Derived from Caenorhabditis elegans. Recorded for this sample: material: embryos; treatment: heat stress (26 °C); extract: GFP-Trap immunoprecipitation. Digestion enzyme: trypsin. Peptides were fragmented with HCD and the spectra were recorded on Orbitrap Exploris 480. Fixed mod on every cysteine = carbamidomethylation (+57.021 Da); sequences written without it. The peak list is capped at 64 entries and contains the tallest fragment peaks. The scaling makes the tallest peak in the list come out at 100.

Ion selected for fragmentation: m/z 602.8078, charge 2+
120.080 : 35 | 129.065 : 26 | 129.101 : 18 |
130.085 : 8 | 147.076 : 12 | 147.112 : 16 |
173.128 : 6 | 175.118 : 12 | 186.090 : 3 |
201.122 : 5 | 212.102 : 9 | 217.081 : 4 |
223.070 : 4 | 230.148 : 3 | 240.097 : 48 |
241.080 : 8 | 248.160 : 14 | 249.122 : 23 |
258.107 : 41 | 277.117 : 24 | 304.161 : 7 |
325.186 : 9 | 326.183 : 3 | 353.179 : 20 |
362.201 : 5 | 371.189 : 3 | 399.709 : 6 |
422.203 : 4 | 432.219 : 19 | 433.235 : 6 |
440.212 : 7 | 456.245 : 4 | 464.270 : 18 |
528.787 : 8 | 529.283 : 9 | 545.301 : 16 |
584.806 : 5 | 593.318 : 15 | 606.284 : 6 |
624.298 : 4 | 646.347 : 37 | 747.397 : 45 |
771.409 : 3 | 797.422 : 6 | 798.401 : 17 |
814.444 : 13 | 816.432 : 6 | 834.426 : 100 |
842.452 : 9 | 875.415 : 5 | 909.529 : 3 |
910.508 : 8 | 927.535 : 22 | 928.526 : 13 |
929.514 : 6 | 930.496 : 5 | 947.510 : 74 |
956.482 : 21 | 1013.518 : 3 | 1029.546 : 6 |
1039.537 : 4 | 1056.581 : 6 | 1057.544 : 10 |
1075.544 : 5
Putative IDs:
  EQLSTTIQER (confidence 0.90)
Monoisotopic mass: 1203.6095 Da
Error: -7.0 ppm
Matched intensity: 50%
Backbone bonds with an ion: 8 of 9
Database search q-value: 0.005
Species: Caenorhabditis elegans
Neutral mass: 1203.601 Da
Ion assignments:
mz,ion
173.13,int(LS-CO)
175.12,y1
201.12,int(LS)
240.10,b2-H2O
241.08,b2-NH3
258.11,b2
304.16,y2
353.18,b3-H2O
371.19,b3
432.22,y3
440.21,b4-H2O
529.28,y9-H2O++
545.30,y4
646.35,y5
747.40,y6
834.43,y7
947.51,y8